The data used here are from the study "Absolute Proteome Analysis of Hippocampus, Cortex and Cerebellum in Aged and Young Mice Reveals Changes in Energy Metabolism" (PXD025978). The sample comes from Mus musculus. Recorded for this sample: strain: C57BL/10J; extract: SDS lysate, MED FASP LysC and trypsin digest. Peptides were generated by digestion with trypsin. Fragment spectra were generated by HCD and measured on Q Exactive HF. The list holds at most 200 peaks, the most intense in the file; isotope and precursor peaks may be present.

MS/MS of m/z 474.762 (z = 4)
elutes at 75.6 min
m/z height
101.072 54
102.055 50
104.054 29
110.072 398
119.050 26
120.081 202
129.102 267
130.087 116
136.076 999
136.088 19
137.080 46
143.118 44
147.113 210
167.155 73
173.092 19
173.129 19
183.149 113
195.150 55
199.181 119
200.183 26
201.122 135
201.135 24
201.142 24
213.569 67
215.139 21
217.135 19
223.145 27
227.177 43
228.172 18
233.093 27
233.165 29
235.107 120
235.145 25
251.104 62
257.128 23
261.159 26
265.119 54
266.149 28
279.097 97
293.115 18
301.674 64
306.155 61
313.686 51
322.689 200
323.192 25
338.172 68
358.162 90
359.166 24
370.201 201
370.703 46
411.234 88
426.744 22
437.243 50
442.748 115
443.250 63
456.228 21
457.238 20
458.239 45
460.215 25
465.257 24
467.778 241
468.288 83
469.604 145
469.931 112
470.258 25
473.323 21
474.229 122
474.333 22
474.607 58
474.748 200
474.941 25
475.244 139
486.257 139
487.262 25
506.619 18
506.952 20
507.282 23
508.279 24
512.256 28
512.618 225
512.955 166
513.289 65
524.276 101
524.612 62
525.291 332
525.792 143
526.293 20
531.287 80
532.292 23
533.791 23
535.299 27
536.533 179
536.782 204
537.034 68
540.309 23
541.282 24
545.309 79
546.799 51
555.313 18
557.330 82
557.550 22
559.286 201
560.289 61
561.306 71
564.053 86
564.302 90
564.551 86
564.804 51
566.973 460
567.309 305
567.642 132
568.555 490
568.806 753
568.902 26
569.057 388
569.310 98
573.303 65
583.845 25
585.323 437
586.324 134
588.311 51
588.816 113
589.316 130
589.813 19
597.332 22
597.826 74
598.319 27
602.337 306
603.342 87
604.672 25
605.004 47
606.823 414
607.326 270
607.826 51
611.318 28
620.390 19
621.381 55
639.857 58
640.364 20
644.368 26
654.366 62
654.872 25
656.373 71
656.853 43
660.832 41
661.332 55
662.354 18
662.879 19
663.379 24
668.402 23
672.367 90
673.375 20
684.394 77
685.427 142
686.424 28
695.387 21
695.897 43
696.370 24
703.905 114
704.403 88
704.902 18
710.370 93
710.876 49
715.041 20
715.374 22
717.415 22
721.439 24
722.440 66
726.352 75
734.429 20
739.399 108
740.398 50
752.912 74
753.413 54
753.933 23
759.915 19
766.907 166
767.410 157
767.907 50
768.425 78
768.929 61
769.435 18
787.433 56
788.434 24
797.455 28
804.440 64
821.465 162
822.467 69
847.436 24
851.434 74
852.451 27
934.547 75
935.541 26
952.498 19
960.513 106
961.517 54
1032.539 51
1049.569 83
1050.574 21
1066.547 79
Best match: KVEEVVYDLSIRGFNK
Est. probability: 0.90
Other candidates: none
Chemical formula: C86H138N22O26
Monoisotopic mass: 1895.0153 Da
Matched intensity: 29%
Backbone bonds with an ion: 10 of 15
Species: Mus musculus
Neutral mass: 1895.019 Da
Stretches of unproven order: K1-V2, I11-F14
What each peak is: 102.055 = imm E, 120.081 = imm F, 129.102 = y1-H2O+, 130.087 = y1-NH3+, 136.076 = imm Y, 137.080 = imm Y isotope, 147.113 = y1+, 228.172 = b2+, 261.159 = y2+, 358.162 = int VEE, 359.166 = int VEE isotope, 411.234 = y7++, 467.778 = y8++, 470.258 = prec-H2O++++, 475.244 = int RGFN, 486.257 = b4+, 487.262 = b4+ isotope, 525.291 = y9++, 525.792 = y9++ isotope, 526.293 = y9++ 2nd isotope, 557.330 = a5+, 585.323 = b5+, 586.324 = b5+ isotope, 606.823 = y10++, 607.326 = y10++ isotope, 607.826 = y10++ 2nd isotope, 684.394 = b6+, 734.429 = y6+, 804.440 = y7-NH3+, 821.465 = y7+, 822.467 = y7+ isotope, 934.547 = y8+, 1032.539 = y9-NH3+, 1049.569 = y9+, 1050.574 = y9+ isotope